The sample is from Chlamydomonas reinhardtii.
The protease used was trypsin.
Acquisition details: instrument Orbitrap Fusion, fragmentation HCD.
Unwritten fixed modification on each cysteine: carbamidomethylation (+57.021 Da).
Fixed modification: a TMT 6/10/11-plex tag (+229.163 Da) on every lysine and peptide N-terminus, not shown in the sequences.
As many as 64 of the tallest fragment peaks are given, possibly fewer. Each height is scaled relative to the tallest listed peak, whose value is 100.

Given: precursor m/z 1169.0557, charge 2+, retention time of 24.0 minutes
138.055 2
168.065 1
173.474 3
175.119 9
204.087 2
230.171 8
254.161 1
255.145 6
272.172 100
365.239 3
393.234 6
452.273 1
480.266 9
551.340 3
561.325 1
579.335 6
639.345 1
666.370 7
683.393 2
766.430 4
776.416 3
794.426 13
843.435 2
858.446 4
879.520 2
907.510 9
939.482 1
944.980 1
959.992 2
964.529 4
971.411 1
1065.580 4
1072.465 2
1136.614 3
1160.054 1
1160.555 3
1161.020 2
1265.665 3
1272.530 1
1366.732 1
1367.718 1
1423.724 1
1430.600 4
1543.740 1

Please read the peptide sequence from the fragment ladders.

With m/z 1169.0557 and charge 2+, the precursor has a neutral mass of 2336.097 Da.

y series (read from the C-terminus; start 19.018, water plus a proton):
y1 175.119: +156.101 = R
y2 272.172: +97.053 = P
y(n) 971.411: +699.239 = a stretch of undetermined residues
y(n) 1072.465: +101.054 = T
y(n) 1272.530: +200.065 = a gap that fits A + E (order open)
y(n) 1430.600: +158.070 = a gap that fits A + S, or G + T (order open)
MH+ exceeds the last y ion by 906.50, corresponding to a stretch of undetermined residues

For the b series, read from the N-terminus and start from a proton (1.007):
b1 393.234: +392.227 = Y with the terminal +229.16
b2 480.266: +87.032 = S
b3 579.335: +99.069 = V
b4 666.370: +87.035 = S
b5 794.426: +128.056 = Q
b6 907.510: +113.084 = L/I
b7 964.529: +57.019 = G
b8 1065.580: +101.051 = T
b9 1136.614: +71.034 = A
b10 1265.665: +129.051 = E
b12 1423.724: +158.059 = a gap that fits A + S, or G + T (order open)

Given the precursor mass, the b ion at 1423.724 and the y ion at 971.411 break bonds that are 57.02 apart: G
Given the precursor mass, the b ion at 1423.724 and the y ion at 272.172 break bonds that are 642.22 apart: a stretch of undetermined residues

Together the steps give YSVSQLGTAETG<642.22>PR, with each open stretch written as its mass. Read L as L or I.

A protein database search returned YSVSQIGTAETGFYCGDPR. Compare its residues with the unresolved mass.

642.22 Da is FYC(+57.02)GD, whose residues add up to 642.211.
Total: 2336.095 Da calculated, 2336.097 Da from the precursor.

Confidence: 99%
Peak annotations: 175.119 y1; 230.171 whole tag; 254.161 y2-H2O; 255.145 y2-NH3; 272.172 y2; 365.239 a1; 393.234 b1; 452.273 a2; 480.266 b2; 551.340 a3; 561.325 b3-H2O; 579.335 b3; 666.370 b4; 766.430 a5; 776.416 b5-H2O; 794.426 b5; 879.520 a6; 907.510 b6; 964.529 b7; 971.411 y8; 1065.580 b8; 1072.465 y9; 1136.614 b9; 1160.054 prec-H2O++; 1160.555 prec-NH3++; 1265.665 b10; 1272.530 y11; 1423.724 b12; 1430.600 y13